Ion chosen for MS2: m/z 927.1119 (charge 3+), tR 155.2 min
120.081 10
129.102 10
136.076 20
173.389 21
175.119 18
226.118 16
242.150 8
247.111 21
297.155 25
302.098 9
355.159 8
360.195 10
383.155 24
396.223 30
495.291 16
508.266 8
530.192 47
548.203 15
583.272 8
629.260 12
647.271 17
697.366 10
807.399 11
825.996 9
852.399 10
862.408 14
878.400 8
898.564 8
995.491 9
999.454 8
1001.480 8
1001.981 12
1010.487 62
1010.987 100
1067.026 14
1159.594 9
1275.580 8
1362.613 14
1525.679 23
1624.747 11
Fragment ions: y1 +R = 175.119; y3 +WF = 508.266; y6 +QSE = 852.399; y10 = 1275.580; y11 +S = 1362.613; y12 +Y = 1525.679; y13 +V = 1624.747; y14++ +V = 862.408; y18++ = 1010.487; y19++ +I = 1067.026; b3 +EGD = 302.098; b5 +VM[Oxidation] = 548.203; b6 +V = 647.271; y18-H2O++ = 1001.480; y18-NH3++ = 1001.981; b4-H2O = 383.155; b5-H2O = 530.192; b6-CH4SO = 583.272; b6-H2O = 629.260; internal PAG = 226.118; internal VM[Oxidation] = 247.111; internal PAGA = 297.155; internal M[Oxidation]VI = 360.195; internal PAGAV = 396.223; internal PAGAVV = 495.291; imm. F = 120.081; imm. Y = 136.076; y18++ isotope = 1010.987
First choice: EGDVM[Oxidation]VIPAGAVVYSANTHQSEWFR
Probability: 0.99
Molecular formula: C123H183N33O39S
Theoretical neutral mass: 2778.3072 Da
Precursor error: +2.4 ppm
Share of listed intensity explained: 83%
Bond coverage: 12 of 24
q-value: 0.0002
Neutral mass: 2778.314 Da
Order not fixed by the main ion series: E1-D3, V4-M5, P8-A11, A16-H19, Q20-E22, W23-F24

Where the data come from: Label-free metaproteomics of stool microbes from healthy volunteers and ulcerative colitis patients, run in parallel with 16S rRNA sequencing, to find proteins differing between the groups. A subset of samples was also enriched with a biotinylated fluorophosphonate probe to profile active serine hydrolases. The sample: organism: human gut microbiota; material: fecal microbes (stool). Digest: trypsin. Note that the data were acquired on Orbitrap Fusion with HCD fragmentation.